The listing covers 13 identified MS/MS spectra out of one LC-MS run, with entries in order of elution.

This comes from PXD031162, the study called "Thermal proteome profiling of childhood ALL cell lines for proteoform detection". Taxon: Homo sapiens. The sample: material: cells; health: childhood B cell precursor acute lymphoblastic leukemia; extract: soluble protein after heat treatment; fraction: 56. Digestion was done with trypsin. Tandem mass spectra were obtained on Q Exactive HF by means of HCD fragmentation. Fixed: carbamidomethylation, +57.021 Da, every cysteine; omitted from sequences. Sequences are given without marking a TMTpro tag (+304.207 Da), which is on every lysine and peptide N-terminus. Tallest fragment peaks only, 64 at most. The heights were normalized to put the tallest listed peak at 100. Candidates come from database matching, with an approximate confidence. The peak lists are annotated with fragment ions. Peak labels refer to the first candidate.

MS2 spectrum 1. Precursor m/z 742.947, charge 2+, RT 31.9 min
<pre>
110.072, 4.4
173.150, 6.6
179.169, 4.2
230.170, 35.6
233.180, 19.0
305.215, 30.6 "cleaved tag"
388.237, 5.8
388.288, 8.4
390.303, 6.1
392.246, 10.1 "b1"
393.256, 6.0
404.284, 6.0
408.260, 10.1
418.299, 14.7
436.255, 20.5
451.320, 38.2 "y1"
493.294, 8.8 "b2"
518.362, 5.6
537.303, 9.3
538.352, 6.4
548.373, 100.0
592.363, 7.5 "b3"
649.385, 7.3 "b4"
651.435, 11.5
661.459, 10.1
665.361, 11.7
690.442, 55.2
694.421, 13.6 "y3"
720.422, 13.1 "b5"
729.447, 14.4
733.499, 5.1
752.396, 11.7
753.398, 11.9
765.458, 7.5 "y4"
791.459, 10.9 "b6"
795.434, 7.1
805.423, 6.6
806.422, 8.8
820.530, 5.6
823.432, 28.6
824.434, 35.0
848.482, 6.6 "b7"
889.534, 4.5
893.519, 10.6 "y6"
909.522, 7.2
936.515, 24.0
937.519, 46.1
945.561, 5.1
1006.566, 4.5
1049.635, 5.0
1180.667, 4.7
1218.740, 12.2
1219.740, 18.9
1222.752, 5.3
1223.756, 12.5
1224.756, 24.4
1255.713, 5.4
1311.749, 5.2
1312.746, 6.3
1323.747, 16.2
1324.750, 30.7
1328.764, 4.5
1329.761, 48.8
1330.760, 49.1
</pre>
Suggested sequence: STVGAAGWK
Match confidence: 90%
Other contenders: n/a
Intensity explained: 17%
Observed mass: 1483.879 Da
Order not fixed by the main ion series: none

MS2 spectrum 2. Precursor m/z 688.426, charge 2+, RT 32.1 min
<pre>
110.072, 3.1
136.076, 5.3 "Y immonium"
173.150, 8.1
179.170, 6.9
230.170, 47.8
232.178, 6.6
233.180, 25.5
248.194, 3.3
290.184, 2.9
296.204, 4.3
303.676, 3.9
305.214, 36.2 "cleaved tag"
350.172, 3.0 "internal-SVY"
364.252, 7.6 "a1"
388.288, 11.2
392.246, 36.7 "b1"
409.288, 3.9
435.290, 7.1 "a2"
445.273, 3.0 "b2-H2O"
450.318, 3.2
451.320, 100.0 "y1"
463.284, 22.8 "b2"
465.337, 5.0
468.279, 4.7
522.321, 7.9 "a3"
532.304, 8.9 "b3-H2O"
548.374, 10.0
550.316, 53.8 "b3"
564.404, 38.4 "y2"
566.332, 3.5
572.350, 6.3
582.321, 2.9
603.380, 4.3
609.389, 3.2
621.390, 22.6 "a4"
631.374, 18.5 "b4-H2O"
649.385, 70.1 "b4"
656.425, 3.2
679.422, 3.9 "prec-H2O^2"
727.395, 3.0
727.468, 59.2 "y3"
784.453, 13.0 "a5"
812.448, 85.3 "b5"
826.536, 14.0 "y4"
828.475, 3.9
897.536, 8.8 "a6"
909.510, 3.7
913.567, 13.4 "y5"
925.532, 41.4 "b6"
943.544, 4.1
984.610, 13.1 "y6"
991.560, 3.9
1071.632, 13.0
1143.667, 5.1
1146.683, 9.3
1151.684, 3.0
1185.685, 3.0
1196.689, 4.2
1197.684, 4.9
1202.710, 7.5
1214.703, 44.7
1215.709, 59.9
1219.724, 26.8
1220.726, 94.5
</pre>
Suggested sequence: SASVYIK
Match confidence: 99%
Other contenders: n/a
Intensity explained: 60%
Observed mass: 1374.837 Da
Order not fixed by the main ion series: none

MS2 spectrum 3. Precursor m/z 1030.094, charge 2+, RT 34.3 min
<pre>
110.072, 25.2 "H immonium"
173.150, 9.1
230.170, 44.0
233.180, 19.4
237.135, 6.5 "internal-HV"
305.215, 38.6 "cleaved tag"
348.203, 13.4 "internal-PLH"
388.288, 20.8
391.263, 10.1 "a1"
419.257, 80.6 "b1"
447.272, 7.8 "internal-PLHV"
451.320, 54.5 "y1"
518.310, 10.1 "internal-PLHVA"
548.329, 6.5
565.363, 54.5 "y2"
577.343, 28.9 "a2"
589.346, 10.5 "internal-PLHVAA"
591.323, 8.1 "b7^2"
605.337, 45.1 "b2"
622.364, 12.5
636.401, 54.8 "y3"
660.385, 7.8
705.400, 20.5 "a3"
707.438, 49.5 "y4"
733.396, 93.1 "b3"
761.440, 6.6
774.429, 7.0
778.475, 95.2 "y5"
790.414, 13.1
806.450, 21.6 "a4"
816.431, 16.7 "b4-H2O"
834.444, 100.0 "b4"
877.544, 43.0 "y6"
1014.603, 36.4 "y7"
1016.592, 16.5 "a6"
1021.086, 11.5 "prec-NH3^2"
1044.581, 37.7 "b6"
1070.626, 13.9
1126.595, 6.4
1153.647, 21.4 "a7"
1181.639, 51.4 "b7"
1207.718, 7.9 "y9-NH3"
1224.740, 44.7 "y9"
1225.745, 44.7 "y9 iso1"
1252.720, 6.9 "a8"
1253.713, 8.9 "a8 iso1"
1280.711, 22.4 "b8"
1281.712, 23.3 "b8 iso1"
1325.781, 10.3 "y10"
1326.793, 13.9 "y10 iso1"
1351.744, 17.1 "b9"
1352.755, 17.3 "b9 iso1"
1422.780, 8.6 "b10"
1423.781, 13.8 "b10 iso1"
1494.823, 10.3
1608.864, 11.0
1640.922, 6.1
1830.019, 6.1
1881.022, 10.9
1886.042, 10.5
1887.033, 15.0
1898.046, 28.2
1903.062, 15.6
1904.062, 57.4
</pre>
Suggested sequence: NWQTPLHVAAANK via the M+1 peak
Match confidence: 99%
Other contenders: n/a
Intensity explained: 79%
Observed mass: 2058.173 Da (M+1 peak)
Order not fixed by the main ion series: P5-L6

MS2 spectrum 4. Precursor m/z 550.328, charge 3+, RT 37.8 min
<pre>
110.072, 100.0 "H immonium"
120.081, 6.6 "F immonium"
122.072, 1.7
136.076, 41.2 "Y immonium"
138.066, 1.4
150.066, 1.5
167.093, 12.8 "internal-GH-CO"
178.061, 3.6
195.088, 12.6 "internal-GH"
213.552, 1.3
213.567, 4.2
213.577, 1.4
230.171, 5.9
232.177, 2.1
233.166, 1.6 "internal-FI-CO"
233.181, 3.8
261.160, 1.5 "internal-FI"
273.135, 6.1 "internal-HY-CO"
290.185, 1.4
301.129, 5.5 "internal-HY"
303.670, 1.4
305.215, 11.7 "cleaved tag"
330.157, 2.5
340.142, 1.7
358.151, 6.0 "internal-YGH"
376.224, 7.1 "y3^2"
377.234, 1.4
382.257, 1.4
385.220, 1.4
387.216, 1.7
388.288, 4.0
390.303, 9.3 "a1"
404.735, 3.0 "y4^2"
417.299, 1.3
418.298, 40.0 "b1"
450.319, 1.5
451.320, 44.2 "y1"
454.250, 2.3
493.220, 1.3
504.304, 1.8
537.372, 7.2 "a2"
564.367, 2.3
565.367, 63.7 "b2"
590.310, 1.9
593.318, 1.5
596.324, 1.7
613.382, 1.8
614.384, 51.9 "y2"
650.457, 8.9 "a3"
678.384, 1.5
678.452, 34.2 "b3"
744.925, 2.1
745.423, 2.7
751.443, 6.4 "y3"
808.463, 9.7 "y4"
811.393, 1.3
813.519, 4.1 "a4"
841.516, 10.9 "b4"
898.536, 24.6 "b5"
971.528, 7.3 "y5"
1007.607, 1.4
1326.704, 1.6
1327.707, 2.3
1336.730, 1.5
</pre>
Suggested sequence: LFIYGHYK
Match confidence: 99%
Other contenders: n/a
Intensity explained: 88%
Observed mass: 1647.962 Da
Order not fixed by the main ion series: none

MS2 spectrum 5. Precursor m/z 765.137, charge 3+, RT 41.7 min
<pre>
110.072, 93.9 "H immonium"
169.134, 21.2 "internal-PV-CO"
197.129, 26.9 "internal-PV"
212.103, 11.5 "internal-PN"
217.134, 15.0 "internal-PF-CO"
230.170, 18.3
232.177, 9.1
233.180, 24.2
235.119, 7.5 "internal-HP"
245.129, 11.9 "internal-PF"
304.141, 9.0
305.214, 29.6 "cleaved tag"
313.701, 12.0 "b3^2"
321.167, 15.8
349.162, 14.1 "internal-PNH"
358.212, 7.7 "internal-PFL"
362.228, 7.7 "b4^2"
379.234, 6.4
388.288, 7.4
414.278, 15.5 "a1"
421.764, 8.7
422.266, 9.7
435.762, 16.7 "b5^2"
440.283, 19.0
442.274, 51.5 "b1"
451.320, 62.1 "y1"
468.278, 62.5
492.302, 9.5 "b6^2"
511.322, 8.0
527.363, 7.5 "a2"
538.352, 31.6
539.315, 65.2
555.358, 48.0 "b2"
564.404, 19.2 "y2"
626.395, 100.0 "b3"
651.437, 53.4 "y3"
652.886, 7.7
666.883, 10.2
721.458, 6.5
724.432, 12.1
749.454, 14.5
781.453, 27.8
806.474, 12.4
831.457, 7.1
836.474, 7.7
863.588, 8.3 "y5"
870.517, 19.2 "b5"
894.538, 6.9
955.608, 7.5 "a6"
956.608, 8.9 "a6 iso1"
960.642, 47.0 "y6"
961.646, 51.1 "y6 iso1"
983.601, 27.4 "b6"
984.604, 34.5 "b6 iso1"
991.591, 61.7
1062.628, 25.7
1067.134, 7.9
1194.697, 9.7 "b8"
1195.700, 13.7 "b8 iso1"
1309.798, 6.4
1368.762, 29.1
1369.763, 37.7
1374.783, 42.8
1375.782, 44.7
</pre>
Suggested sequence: HLAPFLPNHPVISLK via the M+2 peak
Match confidence: 98%
Other contenders: n/a
Intensity explained: 57%
Observed mass: 2292.389 Da (M+2 peak)
Order not fixed by the main ion series: P7-N8, V11-I12

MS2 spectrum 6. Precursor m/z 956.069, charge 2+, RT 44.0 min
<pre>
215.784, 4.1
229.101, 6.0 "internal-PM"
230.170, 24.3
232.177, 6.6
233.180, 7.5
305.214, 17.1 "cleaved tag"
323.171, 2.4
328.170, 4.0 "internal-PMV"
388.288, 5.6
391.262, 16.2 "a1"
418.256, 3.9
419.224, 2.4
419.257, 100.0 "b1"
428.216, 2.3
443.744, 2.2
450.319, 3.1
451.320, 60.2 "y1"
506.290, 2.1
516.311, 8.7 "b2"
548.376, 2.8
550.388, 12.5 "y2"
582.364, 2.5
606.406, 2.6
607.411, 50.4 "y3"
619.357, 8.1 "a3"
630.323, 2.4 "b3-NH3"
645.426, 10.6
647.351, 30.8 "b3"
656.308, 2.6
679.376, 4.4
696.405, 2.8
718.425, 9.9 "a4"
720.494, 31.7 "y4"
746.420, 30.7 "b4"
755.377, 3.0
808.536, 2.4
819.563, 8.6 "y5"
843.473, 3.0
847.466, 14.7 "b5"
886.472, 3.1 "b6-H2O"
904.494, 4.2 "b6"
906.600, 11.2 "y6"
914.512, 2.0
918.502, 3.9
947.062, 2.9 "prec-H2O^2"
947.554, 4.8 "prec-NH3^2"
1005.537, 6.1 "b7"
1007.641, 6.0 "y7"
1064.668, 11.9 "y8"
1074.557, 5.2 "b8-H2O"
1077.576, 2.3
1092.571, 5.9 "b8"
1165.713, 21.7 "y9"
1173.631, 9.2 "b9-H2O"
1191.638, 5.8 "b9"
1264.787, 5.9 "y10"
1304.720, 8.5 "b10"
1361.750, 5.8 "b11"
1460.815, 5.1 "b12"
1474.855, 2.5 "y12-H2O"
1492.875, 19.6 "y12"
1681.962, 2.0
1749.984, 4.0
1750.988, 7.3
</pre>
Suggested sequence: NPMVTGTSVLGVK
Match confidence: 99%
Other contenders: n/a
Intensity explained: 82%
Observed mass: 1910.123 Da
Order not fixed by the main ion series: none

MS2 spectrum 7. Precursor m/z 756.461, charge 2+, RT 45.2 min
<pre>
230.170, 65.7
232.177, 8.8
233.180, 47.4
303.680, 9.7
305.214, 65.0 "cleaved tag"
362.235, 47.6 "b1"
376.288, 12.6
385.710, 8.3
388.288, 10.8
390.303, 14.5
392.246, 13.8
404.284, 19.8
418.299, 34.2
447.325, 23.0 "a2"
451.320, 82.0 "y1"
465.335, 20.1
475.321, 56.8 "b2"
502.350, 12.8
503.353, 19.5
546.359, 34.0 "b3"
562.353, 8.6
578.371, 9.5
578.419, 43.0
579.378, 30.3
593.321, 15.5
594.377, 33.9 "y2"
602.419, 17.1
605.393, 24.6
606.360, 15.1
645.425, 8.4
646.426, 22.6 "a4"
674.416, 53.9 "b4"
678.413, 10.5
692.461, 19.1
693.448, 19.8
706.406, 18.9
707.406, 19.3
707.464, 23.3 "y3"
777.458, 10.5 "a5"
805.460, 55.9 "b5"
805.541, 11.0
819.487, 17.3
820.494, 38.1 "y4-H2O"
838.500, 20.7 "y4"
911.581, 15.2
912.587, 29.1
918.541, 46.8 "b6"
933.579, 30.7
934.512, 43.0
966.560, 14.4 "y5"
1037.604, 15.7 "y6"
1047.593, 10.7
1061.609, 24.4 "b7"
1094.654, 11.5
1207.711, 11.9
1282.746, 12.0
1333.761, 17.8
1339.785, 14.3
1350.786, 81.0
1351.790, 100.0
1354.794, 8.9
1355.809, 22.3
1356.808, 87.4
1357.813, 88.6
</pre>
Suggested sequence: GIAQMLE(+14.02)K
Match confidence: 90%
Other contenders: n/a
Intensity explained: 36%
Observed mass: 1510.907 Da
Order not fixed by the main ion series: none

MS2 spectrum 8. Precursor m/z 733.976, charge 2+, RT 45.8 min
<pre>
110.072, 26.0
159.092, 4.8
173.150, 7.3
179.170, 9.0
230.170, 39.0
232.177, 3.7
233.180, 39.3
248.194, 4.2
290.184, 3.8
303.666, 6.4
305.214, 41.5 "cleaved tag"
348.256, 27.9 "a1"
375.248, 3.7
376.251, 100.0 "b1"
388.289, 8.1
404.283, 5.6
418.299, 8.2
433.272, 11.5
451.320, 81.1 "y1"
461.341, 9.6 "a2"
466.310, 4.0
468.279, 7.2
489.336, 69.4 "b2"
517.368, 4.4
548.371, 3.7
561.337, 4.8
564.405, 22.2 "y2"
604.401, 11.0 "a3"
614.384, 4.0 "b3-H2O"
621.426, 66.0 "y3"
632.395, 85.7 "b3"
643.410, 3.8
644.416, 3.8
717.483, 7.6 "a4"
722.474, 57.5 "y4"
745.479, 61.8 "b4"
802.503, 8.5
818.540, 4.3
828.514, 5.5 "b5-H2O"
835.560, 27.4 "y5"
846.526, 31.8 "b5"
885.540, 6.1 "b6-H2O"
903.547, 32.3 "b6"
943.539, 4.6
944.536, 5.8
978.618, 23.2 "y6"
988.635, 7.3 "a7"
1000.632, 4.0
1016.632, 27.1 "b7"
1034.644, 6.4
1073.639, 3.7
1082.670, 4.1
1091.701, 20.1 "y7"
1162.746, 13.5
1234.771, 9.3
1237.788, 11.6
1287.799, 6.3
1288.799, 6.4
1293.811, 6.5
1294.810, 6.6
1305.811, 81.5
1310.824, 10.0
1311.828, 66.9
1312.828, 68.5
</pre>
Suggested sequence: ALE(+14.02)LTGLK
Match confidence: 90%
Other contenders: n/a
Intensity explained: 60%
Observed mass: 1465.937 Da
Order not fixed by the main ion series: none

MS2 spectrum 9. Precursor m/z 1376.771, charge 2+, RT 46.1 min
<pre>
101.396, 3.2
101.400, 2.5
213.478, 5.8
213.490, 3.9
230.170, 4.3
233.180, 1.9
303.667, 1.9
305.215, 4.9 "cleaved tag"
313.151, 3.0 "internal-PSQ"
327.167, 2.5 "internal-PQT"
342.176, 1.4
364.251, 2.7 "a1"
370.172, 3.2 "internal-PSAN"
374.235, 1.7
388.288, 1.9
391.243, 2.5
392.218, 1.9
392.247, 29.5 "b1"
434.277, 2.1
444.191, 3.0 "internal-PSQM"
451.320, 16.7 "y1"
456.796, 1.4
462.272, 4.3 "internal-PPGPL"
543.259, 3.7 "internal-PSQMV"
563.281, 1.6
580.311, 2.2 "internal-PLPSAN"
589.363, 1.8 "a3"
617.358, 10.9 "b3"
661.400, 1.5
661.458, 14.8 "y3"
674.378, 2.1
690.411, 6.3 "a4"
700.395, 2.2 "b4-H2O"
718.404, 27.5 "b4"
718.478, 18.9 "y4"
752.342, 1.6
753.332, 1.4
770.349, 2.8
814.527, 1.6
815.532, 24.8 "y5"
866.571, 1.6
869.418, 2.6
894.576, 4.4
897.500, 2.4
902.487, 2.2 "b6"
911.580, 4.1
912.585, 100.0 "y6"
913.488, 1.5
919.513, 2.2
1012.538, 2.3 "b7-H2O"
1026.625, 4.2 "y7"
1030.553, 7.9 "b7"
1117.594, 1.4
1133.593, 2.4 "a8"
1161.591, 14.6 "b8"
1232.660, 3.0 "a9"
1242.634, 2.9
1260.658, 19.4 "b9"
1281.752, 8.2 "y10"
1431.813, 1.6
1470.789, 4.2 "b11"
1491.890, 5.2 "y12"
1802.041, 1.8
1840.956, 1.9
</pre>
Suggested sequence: SPQTPSQMVPLPSANPPGPLK via the M+1 peak
Match confidence: 99%
Other contenders: n/a
Intensity explained: 82%
Observed mass: 2751.527 Da (M+1 peak)
Order not fixed by the main ion series: P2-Q3, P5-S6, P10-L11, P12-A14, P19-L20

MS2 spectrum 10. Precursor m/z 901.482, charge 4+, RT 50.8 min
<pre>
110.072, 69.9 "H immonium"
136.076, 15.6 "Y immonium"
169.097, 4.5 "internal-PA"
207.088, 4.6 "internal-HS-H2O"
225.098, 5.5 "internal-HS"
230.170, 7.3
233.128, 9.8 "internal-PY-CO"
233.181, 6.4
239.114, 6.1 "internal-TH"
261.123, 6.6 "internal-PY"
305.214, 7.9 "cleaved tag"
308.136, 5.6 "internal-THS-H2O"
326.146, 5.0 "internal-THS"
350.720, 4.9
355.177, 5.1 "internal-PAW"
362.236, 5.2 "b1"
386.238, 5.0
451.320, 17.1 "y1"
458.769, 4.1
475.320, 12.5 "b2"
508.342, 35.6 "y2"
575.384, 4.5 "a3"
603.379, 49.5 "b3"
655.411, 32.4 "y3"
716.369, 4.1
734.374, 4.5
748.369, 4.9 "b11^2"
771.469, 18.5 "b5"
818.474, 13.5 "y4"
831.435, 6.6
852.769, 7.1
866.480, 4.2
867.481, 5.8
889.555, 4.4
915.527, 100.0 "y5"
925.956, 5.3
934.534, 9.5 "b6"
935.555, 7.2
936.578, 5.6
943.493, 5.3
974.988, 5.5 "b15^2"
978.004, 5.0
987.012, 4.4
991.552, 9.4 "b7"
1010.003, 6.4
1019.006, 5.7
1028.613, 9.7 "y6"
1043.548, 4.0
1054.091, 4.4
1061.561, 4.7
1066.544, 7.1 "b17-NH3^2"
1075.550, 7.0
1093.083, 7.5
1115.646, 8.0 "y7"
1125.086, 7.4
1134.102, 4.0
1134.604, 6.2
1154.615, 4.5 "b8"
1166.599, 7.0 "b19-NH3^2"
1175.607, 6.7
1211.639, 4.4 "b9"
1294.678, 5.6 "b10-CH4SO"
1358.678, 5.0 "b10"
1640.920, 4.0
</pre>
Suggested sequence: GLQPAYGYGM(+15.99)HPAWVSLVTHSLPYFGK via the M+2 peak
Match confidence: 99%
Other contenders: n/a
Intensity explained: 76%
Observed mass: 3601.899 Da (M+2 peak)
Order not fixed by the main ion series: P4-A5, P12-V15, S16-H20

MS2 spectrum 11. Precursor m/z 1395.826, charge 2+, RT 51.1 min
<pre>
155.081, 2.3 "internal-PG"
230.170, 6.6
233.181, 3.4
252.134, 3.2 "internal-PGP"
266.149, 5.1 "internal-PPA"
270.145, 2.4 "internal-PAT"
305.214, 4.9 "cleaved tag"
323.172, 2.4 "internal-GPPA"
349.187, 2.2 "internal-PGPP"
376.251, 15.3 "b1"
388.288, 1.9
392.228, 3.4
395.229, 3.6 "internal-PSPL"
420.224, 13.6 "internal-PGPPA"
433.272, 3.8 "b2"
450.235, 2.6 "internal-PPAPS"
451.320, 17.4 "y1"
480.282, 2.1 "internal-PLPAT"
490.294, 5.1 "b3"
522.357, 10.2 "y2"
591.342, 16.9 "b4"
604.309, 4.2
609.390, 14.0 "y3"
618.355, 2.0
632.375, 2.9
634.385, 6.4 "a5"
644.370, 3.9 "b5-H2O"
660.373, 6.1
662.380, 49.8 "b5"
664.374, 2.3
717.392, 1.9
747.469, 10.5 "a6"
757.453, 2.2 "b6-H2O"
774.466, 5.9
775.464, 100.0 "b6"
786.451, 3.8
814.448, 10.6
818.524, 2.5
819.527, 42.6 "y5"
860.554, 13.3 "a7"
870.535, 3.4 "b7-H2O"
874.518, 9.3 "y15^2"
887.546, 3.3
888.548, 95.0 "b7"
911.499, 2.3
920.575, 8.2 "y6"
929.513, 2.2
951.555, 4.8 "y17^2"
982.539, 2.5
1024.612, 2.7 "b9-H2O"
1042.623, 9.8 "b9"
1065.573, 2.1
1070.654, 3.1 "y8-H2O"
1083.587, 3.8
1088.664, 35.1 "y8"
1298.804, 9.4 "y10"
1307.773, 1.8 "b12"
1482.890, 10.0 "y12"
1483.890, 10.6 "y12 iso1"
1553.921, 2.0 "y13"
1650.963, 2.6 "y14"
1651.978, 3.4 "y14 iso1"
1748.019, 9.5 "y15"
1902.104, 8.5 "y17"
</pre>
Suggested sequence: AGGTALLPGPPAPSPLPATPLSAK via the M+1 peak
Match confidence: 99%
Other contenders: n/a
Intensity explained: 89%
Observed mass: 2789.637 Da (M+1 peak)
Order not fixed by the main ion series: P8-G9, P13-S14, P15-L16, P17-A18, P20-L21

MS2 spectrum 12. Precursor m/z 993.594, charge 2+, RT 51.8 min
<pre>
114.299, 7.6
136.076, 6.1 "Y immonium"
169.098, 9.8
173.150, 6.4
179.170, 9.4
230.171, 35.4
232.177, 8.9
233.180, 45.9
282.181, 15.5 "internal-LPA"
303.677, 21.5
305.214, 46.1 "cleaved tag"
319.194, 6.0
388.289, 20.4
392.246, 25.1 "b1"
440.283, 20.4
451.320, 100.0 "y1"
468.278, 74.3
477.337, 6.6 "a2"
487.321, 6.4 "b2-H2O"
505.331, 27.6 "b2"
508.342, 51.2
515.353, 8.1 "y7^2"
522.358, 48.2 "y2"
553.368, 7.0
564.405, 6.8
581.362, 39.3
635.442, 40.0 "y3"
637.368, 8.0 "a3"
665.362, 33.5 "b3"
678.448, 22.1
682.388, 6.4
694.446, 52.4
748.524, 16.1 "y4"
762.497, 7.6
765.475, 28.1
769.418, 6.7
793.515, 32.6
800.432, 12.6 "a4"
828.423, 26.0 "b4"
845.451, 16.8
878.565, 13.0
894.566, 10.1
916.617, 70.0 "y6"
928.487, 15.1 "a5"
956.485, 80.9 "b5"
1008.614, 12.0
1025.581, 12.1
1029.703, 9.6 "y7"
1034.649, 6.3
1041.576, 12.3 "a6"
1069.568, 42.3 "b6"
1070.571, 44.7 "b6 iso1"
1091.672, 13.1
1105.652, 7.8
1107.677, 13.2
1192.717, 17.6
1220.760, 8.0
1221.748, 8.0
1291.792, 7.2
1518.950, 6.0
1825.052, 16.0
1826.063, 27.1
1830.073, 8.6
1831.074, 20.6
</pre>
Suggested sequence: SLCYQLPALLAK via the M+1 peak
Match confidence: 99%
Other contenders: n/a
Intensity explained: 48%
Observed mass: 1985.173 Da (M+1 peak)
Order not fixed by the main ion series: P7-A8

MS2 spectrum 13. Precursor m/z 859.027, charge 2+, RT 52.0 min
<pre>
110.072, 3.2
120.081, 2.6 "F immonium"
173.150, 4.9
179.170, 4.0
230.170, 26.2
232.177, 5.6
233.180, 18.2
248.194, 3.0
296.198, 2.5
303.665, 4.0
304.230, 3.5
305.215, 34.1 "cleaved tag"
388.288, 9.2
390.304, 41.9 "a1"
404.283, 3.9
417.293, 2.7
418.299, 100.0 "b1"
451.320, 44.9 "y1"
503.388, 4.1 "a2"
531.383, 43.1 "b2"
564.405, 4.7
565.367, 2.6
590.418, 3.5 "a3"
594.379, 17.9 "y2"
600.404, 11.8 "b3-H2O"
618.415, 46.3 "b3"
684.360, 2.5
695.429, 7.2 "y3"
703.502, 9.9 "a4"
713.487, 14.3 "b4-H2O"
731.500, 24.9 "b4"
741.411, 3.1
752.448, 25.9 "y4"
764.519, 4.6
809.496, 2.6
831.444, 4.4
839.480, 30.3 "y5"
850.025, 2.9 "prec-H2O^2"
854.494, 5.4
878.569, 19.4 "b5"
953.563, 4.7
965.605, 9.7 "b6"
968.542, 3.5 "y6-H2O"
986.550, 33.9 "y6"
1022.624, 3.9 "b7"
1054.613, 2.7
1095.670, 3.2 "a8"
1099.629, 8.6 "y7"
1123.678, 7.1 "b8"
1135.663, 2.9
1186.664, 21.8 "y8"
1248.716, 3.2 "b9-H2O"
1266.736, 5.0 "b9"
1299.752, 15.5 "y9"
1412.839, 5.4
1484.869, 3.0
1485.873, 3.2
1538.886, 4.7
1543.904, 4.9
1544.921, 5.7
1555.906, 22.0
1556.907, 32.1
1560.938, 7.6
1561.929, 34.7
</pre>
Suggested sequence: IISIFSGTE(+14.02)K
Match confidence: 90%
Other contenders: n/a
Intensity explained: 70%
Observed mass: 1716.039 Da
Order not fixed by the main ion series: none